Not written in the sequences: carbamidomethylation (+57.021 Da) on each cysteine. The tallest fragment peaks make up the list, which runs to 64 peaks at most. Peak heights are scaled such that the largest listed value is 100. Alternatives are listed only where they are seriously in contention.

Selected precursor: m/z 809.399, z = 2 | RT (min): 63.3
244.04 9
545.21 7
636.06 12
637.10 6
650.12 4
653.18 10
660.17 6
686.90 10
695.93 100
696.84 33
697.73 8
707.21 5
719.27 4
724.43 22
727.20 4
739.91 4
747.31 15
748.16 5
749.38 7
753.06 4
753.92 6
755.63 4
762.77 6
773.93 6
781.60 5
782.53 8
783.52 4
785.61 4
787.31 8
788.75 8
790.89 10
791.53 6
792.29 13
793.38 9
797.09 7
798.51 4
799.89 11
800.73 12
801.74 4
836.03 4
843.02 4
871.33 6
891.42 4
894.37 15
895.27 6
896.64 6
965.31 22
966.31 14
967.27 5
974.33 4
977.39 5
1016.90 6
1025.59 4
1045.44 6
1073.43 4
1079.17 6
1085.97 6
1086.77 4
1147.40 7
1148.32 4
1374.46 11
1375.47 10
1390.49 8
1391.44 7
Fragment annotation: 244.04 is y2, 545.21 is y4, 660.17 is y5, 747.31 is y6, 894.37 is y7, 965.31 is y8, 1390.49 is y12, 695.93 is y12++, 653.18 is b6, 724.43 is b7, 871.33 is b8, 1073.43 is b10, 1374.46 is b12, 686.90 is y12-H2O++, 636.06 is b6-NH3, 707.21 is b7-NH3, 1045.44 is a10, 637.10 is b6-NH3 isotope, 748.16 is y6 isotope, 895.27 is y7 isotope, 966.31 is y8 isotope, 1375.47 is b12 isotope, 1391.44 is y12 isotope
Best hit: LNPTNIAFSDWDPK, 99%
PTMs: none
Calculated mass: 1616.7835 Da
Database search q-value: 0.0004
Neutral mass: 1616.783 Da

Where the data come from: Untargeted LC-MS runs of samples labelled Opuntia (prickly pear cactus), in two groups coded E and EndoR that were acquired on different occasions. Cleavage enzyme: trypsin. Fragmentation method: CID. Expect fragment mass errors of up to 0.5 m/z.